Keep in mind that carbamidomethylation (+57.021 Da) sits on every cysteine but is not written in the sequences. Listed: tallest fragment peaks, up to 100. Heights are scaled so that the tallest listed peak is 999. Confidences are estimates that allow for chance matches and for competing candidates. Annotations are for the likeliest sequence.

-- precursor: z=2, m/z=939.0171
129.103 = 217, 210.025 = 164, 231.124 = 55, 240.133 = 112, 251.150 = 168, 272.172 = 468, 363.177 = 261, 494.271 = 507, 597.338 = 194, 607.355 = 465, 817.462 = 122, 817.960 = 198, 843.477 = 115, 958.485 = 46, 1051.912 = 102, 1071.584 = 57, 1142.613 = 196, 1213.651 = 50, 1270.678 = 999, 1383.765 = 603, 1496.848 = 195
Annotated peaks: 251.15 [internal-HL], 272.17 [y2], 363.18 [b3-18], 494.27 [b4], 597.34 [y5], 607.36 [b5], 817.46 [y15^2], 817.96 [y15^2+i], 843.48 [y7], 958.49 [y8], 1071.58 [y9], 1142.61 [y10], 1213.65 [y11], 1270.68 [y12], 1383.77 [y13], 1496.85 [y14]
Ranked matches:
  DKHLIGAAIDVFPVEPR (prob. 99%)
PTMs: none
Formula: C86H137N23O24
Calculated monoisotopic mass: 1876.0207 Da
Protein's organism: Pseudomonas putida

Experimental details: Source organism: Pseudomonas putida KT2440. Sample details: strain: PaW85 (KT2440 isogenic); material: whole cells; genotype: rluA deletion; medium: M9 glucose + casamino acids; time: mid-log phase. The enzyme used for digestion was trypsin. Which instrument? LTQ Orbitrap XL.